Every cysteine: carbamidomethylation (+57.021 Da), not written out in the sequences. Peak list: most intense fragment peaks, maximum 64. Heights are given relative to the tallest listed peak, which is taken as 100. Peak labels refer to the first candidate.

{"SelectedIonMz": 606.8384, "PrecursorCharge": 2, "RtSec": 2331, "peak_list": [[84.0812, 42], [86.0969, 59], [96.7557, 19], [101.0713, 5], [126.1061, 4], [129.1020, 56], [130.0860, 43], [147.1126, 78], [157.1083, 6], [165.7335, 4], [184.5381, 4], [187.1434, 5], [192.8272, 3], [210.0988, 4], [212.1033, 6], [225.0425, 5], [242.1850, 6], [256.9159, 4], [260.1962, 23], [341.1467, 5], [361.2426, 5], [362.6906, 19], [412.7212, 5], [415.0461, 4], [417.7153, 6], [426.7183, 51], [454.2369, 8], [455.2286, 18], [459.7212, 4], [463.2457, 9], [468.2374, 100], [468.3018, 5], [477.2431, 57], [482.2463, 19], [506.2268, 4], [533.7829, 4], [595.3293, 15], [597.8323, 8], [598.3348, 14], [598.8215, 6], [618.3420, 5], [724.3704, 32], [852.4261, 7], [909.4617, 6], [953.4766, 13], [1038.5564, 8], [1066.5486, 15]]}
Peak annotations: y1 +K 147.1126 | y2 +I 260.1962 | y3 +T 361.2426 | y5 +EQ 618.3420 | b4 482.2463 | b5 +I 595.3293 | b6 +E 724.3704 | b6^2 362.6906 | b7 +Q 852.4261 | b7^2 426.7183 | b8 +T 953.4766 | b8^2 477.2431 | b9 +I 1066.5486 | b9^2 533.7829 | y1-H2O 129.1020 | y1-NH3 130.0860 | y2-H2O 242.1850 | y9-H2O 1038.5564 | b7-H2O^2 417.7153 | b8-H2O^2 468.2374 | parent-H2O^2 597.8323 | immonium K-NH3 84.0812 | immonium L/I 86.0969 | immonium Q 101.0713
Candidates, best first:
  RTSHIEQTIK (prob. 99%)
PTMs: none; Error: +0.0 ppm; Matched intensity: 82%; Bonds covered: 6 of 9; Protein: Cytosolic fatty-acid binding proteins domain-containing protein (TRIADDRAFT_64165, B3S4H2); Residues: 41-50

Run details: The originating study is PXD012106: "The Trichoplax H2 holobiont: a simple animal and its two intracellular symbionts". Species: Trichoplax sp. H2. The digest was prepared with trypsin. Recorded with HCD fragmentation (instrument: Q Exactive).